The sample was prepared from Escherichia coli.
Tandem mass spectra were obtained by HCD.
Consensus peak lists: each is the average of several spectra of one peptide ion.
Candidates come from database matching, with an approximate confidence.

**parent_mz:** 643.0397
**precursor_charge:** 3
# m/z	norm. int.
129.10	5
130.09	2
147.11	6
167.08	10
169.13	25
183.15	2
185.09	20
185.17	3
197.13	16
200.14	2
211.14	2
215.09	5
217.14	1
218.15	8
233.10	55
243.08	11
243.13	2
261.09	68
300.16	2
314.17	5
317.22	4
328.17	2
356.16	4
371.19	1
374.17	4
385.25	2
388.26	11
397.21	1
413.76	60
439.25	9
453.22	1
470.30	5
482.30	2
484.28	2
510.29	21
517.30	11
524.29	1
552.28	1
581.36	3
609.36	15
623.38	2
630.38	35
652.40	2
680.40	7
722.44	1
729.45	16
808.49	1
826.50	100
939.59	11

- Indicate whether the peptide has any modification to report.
  Reportable modification: yes; oxidation on M8.

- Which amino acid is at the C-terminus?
  Lysine (K)

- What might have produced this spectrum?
  KISNIREM(ox)LPVLEAVAK, probability 99%

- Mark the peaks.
  129.10	y1-H2O
130.09	y1-NH3
147.11	y1
169.13	int PV-CO
183.15	int LP-CO
197.13	int PV
200.14	y2-H2O
211.14	int LP
218.15	y2
243.13	int LE
300.16	int EAV
314.17	int LEA
317.22	y3
371.19	int EAVA
388.26	y4
413.76	y8^2
439.25	int PVLE
470.30	y9^2
510.29	int PVLEA
517.30	y5
609.36	int PVLEAV
630.38	y6
729.45	y7
808.49	y8-H2O
826.50	y8
939.59	y9

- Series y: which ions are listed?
  y1, y2, y3, y4, y5, y6, y7, y8 and y9.

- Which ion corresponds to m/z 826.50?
  m/z 826.50 represents y8, namely the last 8 residues (PVLEAVAK), charge 1+.

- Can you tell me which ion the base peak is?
  The signal at m/z 826.50 is annotated y8: the last 8 residues (PVLEAVAK), charge 1+.

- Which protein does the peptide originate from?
  Chaperonin GroEL (groEL, P0A6F5), residues 226 to 242.